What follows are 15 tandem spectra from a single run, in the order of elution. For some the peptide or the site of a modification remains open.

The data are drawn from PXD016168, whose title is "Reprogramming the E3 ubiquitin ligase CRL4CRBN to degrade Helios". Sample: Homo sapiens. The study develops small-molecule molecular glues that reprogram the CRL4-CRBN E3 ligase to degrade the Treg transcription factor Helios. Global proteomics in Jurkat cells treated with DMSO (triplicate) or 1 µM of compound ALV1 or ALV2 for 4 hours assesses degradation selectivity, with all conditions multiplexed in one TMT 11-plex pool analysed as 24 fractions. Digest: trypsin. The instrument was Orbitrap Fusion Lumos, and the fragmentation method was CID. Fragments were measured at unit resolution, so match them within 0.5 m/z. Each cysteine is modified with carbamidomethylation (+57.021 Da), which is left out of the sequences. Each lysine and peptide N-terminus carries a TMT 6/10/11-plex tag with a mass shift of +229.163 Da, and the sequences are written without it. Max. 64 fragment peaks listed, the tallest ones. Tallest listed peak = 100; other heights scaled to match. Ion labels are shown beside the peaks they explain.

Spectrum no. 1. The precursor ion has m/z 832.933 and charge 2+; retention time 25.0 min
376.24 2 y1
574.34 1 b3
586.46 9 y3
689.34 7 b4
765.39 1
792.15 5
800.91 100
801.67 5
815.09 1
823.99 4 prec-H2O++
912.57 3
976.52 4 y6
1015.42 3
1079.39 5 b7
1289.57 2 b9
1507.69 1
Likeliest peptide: SQEDM(ox)NEPLK
Est. probability: 90%

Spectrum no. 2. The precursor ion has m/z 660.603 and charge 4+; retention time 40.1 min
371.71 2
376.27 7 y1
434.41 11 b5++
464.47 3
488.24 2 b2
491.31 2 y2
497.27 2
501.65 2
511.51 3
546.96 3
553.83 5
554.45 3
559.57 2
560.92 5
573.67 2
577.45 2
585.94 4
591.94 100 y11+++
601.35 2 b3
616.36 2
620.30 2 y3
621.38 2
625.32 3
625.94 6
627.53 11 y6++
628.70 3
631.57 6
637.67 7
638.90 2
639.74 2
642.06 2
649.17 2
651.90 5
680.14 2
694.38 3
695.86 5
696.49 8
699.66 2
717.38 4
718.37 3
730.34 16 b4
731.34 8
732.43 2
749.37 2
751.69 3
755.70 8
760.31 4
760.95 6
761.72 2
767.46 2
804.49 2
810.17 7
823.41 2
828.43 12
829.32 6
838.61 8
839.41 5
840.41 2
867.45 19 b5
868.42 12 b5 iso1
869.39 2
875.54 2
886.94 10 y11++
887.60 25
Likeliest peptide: EELEHPGVEHFKEEDK
Est. probability: 99%

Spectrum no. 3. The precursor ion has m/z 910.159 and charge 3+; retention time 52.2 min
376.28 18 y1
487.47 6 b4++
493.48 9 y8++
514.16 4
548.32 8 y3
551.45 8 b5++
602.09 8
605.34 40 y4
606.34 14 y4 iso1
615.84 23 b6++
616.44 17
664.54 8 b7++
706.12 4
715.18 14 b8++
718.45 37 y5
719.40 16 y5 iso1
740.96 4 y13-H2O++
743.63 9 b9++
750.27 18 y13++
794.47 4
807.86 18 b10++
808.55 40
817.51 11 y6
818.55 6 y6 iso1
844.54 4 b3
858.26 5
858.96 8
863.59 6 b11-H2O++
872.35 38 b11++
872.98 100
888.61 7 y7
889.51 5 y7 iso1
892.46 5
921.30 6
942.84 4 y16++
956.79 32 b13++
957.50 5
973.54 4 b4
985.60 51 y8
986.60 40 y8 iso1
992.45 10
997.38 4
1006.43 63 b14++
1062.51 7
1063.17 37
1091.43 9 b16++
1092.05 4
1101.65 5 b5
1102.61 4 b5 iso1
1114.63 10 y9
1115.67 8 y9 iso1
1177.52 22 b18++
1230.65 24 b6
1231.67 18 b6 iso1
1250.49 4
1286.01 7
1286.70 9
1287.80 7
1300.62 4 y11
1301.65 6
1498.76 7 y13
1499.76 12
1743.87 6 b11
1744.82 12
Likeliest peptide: KQEEQEPTGEEPAVLGGDK
Est. probability: 99%

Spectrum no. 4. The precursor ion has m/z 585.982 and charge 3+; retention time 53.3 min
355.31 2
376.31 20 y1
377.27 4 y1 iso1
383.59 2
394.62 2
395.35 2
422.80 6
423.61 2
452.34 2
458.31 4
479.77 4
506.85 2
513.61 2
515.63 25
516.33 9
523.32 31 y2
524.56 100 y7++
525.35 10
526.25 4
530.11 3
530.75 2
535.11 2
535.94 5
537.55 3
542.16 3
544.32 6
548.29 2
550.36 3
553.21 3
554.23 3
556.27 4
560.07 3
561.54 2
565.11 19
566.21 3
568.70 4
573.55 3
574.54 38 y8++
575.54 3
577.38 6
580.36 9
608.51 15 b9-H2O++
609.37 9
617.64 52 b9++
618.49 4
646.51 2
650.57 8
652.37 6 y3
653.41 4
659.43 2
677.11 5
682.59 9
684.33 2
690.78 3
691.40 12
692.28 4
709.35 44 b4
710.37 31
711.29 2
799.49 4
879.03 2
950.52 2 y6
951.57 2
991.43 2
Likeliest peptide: QSYTPPSNEFK
Est. probability: 99%

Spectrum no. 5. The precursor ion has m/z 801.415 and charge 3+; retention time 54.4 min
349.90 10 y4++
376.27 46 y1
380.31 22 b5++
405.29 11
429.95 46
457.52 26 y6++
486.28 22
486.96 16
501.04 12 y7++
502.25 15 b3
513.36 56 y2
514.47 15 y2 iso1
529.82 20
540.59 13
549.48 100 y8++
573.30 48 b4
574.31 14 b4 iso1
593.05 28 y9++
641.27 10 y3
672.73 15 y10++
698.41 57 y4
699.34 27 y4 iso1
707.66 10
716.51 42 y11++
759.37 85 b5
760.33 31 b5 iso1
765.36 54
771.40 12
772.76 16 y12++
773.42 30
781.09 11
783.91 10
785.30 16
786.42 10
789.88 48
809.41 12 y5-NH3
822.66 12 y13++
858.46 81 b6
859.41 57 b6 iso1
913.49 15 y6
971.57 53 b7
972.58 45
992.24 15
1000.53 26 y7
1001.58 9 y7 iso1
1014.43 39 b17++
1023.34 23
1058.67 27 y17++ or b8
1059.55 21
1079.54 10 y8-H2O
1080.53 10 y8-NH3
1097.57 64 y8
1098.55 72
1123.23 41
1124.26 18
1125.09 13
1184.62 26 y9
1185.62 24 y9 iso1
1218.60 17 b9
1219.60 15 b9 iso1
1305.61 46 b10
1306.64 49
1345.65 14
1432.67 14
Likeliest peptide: GSQAWVLSCSPSSQGQHK
Est. probability: 99%

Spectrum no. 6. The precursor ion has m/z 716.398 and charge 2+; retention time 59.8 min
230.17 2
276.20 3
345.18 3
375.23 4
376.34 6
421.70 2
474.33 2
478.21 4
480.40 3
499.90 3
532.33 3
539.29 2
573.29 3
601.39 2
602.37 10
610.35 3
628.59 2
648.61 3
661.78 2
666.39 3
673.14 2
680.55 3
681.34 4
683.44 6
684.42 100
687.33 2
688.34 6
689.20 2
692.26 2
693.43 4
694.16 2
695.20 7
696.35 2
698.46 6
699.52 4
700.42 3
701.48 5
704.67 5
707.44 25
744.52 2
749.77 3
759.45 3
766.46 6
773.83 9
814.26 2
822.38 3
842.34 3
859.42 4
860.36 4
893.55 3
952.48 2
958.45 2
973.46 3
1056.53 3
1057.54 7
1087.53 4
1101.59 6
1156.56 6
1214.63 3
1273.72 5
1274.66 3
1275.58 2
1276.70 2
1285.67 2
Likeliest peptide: no confident match

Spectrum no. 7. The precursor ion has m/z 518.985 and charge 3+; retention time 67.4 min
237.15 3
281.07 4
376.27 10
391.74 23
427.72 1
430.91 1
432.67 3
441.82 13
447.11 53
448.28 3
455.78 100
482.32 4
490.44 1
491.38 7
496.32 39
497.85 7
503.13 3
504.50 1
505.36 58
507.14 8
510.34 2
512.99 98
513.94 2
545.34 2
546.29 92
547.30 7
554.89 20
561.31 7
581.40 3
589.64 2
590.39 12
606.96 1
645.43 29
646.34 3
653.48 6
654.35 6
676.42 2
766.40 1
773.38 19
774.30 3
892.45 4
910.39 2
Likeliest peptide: unknown

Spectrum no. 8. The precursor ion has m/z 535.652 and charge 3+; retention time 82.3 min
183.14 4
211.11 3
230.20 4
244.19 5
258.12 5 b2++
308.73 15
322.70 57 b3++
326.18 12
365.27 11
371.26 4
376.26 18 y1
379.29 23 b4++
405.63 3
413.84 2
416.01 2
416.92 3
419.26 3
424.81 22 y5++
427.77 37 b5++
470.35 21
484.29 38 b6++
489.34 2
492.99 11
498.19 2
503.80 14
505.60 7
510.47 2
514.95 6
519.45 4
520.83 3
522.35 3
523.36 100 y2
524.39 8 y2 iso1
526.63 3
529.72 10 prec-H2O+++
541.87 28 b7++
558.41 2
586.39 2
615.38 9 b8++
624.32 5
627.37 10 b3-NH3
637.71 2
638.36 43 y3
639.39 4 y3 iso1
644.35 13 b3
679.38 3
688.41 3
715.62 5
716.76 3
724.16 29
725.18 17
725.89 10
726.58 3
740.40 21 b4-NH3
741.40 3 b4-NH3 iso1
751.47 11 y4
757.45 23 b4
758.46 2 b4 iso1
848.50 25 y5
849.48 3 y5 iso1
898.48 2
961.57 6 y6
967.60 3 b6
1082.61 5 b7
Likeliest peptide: REEIPLDFK
Est. probability: 99%

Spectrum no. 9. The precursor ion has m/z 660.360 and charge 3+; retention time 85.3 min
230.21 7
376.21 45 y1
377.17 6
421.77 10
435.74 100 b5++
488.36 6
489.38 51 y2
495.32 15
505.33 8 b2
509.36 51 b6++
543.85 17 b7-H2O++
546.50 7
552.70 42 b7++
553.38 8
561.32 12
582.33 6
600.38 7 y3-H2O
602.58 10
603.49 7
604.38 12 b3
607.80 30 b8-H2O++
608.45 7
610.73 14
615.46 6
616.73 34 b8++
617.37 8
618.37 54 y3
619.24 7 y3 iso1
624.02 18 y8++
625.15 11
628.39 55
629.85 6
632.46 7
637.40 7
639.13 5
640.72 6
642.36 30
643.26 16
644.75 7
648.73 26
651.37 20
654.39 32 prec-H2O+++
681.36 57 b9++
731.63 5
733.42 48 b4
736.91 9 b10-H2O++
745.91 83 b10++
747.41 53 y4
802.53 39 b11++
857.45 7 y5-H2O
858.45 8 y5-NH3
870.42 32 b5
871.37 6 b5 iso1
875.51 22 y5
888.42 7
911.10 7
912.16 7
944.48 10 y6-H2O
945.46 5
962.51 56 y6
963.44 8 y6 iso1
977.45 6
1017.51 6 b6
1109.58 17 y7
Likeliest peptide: FQVEHFSQEELK
Est. probability: 99%

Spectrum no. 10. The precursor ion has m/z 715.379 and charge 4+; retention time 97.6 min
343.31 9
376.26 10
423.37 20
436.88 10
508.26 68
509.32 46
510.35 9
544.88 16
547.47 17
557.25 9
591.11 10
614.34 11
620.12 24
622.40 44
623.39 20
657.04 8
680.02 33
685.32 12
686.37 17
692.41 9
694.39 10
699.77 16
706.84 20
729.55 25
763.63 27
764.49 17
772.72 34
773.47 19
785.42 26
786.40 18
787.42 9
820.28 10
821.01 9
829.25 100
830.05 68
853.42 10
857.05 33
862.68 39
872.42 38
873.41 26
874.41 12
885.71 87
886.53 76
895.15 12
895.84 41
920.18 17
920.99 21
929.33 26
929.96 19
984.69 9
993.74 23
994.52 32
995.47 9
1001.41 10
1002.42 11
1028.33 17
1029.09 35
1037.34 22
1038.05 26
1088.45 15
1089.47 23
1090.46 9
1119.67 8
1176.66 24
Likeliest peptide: no peptide assigned

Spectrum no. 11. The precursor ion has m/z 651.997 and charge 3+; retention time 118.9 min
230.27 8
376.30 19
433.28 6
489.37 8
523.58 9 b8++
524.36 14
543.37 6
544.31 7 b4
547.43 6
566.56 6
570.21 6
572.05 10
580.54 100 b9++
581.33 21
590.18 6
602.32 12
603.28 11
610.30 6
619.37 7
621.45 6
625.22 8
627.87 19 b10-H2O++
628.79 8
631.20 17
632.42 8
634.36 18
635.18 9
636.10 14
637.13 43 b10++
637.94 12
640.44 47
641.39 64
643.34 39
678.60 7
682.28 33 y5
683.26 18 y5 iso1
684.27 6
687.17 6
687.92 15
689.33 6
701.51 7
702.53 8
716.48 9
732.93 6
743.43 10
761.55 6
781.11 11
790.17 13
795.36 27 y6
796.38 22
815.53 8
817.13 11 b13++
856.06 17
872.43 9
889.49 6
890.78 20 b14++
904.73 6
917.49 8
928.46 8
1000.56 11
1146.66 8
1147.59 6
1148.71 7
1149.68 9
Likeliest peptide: VASGICDNLLTCVM(ox)R
Est. probability: 90%

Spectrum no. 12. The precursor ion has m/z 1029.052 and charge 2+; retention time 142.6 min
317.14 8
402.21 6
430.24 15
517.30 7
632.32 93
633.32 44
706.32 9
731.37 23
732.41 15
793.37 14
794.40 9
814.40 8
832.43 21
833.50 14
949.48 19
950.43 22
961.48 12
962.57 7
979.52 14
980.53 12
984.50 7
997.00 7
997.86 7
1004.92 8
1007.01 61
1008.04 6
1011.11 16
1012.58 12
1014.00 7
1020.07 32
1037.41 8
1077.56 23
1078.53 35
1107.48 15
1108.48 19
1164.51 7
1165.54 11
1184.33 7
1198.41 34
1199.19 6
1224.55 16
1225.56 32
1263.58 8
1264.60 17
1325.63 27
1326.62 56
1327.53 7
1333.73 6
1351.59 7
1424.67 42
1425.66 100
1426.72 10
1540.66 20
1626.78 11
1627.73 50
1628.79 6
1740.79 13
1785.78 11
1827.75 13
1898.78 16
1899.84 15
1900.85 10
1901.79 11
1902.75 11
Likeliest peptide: not identified

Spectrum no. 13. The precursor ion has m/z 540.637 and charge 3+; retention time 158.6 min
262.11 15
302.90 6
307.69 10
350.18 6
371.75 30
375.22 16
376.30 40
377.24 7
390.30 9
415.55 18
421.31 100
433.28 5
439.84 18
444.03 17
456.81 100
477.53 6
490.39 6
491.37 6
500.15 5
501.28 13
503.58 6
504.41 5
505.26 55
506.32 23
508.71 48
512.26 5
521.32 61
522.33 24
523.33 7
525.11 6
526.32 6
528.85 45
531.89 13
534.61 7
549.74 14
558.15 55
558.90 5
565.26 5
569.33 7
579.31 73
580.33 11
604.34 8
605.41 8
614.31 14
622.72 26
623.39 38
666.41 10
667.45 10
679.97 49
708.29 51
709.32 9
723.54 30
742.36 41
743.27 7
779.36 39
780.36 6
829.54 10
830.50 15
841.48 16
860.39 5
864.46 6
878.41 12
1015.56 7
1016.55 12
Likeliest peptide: unidentified

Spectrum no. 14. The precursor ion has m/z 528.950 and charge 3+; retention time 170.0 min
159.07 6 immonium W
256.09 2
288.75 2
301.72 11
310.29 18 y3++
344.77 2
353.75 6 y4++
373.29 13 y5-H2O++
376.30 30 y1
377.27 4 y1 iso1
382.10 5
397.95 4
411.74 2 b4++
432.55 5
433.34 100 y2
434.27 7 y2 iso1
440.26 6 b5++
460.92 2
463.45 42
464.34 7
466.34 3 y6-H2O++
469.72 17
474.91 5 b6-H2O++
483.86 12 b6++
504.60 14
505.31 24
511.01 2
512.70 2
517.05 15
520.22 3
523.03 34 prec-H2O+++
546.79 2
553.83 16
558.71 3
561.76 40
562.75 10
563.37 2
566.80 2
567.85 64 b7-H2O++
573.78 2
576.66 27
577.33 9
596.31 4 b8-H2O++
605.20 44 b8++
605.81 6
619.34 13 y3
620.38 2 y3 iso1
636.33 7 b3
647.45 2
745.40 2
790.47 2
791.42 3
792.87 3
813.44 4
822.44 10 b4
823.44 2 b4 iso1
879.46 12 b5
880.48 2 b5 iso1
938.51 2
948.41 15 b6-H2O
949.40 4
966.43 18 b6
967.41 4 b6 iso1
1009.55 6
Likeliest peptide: WGYWGSWGK
Est. probability: 99%

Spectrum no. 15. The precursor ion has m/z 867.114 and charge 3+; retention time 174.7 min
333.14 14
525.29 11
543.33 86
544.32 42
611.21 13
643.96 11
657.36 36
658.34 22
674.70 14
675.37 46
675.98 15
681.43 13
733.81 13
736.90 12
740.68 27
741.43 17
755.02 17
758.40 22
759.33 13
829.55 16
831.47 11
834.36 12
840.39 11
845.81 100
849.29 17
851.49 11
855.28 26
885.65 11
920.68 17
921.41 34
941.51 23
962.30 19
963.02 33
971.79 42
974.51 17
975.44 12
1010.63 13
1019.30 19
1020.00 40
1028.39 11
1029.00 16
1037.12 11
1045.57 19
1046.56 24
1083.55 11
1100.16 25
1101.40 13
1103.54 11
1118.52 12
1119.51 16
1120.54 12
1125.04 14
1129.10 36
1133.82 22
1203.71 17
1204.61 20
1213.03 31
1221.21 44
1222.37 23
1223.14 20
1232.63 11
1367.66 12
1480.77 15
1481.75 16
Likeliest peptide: no confident match